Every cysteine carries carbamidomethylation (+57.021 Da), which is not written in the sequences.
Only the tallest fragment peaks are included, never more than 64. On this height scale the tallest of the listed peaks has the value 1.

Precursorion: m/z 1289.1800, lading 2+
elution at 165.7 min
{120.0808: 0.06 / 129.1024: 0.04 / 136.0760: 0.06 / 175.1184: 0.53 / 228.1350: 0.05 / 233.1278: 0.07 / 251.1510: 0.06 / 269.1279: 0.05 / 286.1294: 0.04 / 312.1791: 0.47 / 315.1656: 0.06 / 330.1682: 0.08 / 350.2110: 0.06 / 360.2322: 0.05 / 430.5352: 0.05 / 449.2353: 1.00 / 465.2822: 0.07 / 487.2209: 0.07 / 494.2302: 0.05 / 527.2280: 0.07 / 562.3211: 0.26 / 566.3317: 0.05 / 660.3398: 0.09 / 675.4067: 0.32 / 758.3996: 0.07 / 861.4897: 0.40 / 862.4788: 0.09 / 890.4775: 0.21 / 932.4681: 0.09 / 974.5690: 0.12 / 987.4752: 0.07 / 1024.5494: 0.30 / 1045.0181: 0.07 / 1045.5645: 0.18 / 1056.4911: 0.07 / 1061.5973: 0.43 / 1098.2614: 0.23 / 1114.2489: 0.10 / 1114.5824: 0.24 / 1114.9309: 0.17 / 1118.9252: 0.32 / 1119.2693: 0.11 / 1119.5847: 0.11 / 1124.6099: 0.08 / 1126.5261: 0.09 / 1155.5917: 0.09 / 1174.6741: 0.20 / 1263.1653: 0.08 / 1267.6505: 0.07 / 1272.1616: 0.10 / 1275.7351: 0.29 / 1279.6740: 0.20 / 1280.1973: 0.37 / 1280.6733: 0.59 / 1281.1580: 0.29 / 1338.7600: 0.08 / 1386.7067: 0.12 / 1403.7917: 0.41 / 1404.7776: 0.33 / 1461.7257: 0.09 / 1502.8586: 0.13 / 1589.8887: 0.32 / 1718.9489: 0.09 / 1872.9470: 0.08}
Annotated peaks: 175.1184 y1; 312.1791 y2; 449.2353 y3; 562.3211 y4; 675.4067 y5; 861.4897 y6; 974.5690 y7; 1061.5973 y8; 1174.6741 y9; 1275.7351 y10; 1403.7917 y11; 1502.8586 y12; 1589.8887 y13; 330.1682 b3; 987.4752 b9; 1056.4911 b10-H2O; 1279.6740 precursor-H2O(2+); 228.1350 int VQ; 251.1510 int IH; 315.1656 int LSN
Assignment: LSELSNSQQSVQTLSLWLIHHR at M+1 [very likely]
Theoretical neutral mass: 2575.3507 Da | Intensity explained: 49% | Bond coverage: 14 of 21

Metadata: The sample derives from Homo sapiens. The enzyme used for digestion was trypsin. Spectra were acquired by HCD fragmentation.